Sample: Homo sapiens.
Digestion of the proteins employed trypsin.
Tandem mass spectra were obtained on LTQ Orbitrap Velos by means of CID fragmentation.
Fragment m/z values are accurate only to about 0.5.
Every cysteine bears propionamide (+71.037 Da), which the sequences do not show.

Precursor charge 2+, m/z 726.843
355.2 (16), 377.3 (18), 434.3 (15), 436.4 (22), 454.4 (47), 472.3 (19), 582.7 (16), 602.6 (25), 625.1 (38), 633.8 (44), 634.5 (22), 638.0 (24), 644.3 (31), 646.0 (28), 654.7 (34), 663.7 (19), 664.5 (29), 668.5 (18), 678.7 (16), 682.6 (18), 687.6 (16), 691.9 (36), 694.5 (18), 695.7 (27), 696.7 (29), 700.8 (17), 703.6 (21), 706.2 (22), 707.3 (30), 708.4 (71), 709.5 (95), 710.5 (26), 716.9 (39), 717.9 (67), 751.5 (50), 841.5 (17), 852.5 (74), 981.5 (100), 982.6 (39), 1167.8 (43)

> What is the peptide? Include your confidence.
#1 SVVSVETSDDGTTR - confident

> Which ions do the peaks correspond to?
981.5 y9
852.5 y8
717.9 precursor-H2O^2
751.5 y7
454.4 b5-H2O
1167.8 y11
982.6 y9 13C
664.5 y6
472.3 b5
377.3 y3
355.2 b4-H2O
434.3 y4

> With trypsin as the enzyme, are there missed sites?
Missed sites: 0.

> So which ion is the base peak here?
m/z 981.5 is assigned as y9, that is, the last 9 residues (ETSDDGTTR), charge 1+.

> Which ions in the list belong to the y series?
y3, y4, y6, y7, y8, y9 and y11.